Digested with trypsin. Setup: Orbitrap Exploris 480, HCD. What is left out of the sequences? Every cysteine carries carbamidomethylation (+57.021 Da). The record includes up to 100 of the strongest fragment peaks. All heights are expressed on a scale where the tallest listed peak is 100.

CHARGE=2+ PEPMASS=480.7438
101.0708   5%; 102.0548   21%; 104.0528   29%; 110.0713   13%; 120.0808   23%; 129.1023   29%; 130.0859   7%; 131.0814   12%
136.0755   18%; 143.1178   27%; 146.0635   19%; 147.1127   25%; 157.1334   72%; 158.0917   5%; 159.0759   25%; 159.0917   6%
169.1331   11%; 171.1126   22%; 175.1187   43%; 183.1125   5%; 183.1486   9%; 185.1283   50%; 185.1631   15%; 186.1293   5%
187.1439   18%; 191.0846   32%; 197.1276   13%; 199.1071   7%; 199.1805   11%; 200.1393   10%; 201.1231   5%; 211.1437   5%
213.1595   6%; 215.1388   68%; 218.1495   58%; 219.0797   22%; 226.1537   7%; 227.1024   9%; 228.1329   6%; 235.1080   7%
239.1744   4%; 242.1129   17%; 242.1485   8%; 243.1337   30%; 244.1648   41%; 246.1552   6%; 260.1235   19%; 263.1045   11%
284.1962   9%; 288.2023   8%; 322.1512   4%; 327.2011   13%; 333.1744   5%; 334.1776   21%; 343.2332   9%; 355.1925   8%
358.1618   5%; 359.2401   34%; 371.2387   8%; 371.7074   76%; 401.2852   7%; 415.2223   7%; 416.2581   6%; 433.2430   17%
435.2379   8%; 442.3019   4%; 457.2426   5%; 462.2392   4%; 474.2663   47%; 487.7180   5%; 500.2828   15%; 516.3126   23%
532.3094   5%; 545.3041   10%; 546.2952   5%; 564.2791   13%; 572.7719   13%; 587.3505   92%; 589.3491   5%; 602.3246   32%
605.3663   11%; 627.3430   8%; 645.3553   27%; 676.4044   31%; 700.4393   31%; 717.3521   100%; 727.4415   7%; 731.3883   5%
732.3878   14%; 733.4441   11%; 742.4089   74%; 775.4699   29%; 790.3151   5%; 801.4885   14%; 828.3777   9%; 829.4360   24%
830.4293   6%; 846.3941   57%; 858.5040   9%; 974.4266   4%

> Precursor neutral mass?
With 1.00728 as the proton mass, (m/z − 1.00728) × 2 = 959.473 Da.

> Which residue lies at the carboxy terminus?
Arginine, symbol R.

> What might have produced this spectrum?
{"MSPEDIIR": "99%"}

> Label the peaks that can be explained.
- 175.1187: y1
- 288.2023: y2
- 401.2852: y3
- 516.3126: y4
- 645.3553: y5
- 742.4089: y6
- 371.7074: y6^2+
- 829.4360: y7
- 415.2223: y7^2+
- 219.0797: b2
- 158.0917: y1-17
- 627.3430: y5-18
- 191.0846: a2
- 358.1618: internal EDI
- 102.0548: immonium E
- 104.0528: immonium M
Further peaks fit a co-eluting peptide: ALVAYVVPK, 2+, precursor 480.30. Ions: y1 147.1127, b2 185.1283, y2 244.1648, b3 284.1962, y3 343.2332, y4 442.3019, y5 605.3663, y6 676.4044, y7 775.4699